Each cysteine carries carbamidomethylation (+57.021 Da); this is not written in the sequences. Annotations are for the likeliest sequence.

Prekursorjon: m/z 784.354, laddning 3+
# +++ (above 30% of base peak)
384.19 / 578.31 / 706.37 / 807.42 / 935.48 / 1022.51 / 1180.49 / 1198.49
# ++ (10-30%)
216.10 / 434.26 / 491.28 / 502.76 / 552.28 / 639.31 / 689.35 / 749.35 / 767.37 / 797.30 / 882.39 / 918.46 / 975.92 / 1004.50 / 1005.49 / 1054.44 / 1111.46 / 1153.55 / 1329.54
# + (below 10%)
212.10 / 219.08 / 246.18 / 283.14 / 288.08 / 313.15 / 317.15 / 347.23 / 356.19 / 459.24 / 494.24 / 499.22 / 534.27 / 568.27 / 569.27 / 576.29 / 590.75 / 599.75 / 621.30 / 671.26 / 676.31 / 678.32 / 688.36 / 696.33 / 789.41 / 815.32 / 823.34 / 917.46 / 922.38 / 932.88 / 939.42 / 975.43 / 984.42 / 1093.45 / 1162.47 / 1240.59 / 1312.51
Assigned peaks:
y11: 1054.44
y12 +G: 1111.46
y13 +S: 1198.49
y13^2+: 599.75
y14 +M: 1329.54
b15^2+: 823.34
y12-H2O: 1093.45
y13-H2O: 1180.49
y13-H2O^2+: 590.75
y14-NH3: 1312.51
b18-NH3^2+: 922.38
GSA internal: 216.10
Plausible peptides:
#1 [+43.0058]-SELVPHTQSMSGCTSGSASSAAR [high, 90%]
Mods: carbamylation on the N-terminus; Formula: C91H151N31O38S2; Calculated mass: 2350.0278 Da; Cleavages seen: 5 of 22; Neutral mass: 2350.040 Da

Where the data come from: The origin of the sample is Homo sapiens. The sample: material: cell lysate tryptic digest; method: 1D RP UHPLC-MS/MS, 180 min gradient. Fragmented by HCD.